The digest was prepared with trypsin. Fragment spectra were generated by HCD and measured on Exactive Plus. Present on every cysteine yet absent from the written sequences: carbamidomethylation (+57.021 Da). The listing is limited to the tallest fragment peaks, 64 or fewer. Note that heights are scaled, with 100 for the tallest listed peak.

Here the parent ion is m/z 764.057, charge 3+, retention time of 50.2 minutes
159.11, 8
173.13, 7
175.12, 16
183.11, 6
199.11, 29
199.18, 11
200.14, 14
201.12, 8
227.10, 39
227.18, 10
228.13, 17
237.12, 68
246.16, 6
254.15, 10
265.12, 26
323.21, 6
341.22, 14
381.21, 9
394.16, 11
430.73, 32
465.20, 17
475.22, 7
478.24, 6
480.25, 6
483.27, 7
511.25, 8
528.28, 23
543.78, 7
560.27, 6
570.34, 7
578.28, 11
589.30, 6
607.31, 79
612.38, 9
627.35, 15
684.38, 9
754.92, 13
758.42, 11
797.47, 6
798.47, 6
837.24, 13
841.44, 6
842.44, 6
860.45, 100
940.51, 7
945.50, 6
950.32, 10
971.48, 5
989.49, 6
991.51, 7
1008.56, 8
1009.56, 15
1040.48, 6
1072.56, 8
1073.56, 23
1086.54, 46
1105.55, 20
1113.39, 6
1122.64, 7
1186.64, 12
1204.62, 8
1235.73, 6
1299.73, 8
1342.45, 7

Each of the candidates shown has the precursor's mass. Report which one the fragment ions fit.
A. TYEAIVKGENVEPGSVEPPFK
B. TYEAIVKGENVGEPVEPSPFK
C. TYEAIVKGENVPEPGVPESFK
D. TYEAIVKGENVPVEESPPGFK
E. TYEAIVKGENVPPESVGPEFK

Answer: C

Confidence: confident
Fragment matches:
- y(3) +SFK, 381.21
- y(5) +PE, 607.31
- y(8) +PGV, 860.45
- y(8)++, 430.73
- y(9) +E, 989.49
- y(10) +P, 1086.54
- y(10)++, 543.78
- b(2) +TY, 265.12
- b(3) +E, 394.16
- b(4) +A, 465.20
- b(5) +I, 578.28
- b(9), 991.51
- b(10) +N, 1105.55
- b(11) +V, 1204.62
- y(5)-H2O, 589.30
- y(9)-H2O, 971.48
- b(5)-H2O, 560.27
- a(2), 237.12
- PE-CO internal, 199.11
- PE internal, 227.10
- PGV internal, 254.15
- PEPGV internal, 480.25